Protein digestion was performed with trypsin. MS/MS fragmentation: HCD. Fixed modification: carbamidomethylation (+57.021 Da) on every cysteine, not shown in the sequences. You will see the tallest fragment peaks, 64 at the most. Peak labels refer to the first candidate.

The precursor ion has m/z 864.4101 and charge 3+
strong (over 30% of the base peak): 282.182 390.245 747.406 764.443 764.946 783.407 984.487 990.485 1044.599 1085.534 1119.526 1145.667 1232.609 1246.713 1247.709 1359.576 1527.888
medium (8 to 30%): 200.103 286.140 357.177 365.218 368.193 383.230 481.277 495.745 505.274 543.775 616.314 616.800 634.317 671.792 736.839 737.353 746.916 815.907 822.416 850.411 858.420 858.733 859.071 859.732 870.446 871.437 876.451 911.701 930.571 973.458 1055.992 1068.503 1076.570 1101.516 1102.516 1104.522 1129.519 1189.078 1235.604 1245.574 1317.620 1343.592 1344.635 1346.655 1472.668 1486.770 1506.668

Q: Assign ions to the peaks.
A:
390.245  y3
505.274  y4
634.317  y5
747.406  y6
876.451  y7
990.485  y8
495.745  y8^2
1119.526  y9
1232.609  y10
616.800  y10^2
1346.655  y11
1506.668  y12
286.140  b2
783.407  b6
870.446  b7
984.487  b8
1085.534  b9
1245.574  b10
1472.668  b12
736.839  b12^2
616.314  y5-H2O
973.458  y8-NH3
1101.516  y9-H2O
1102.516  y9-NH3
1068.503  b9-NH3
671.792  b11-NH3^2
858.420  prec-H2O^3
858.733  prec-NH3^3
357.177  int NIE
859.071  prec-NH3^3+i

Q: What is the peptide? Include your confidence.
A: [+43.0058]-LELRNNSNTCNIENELEDSRK
Confidence in the match: confident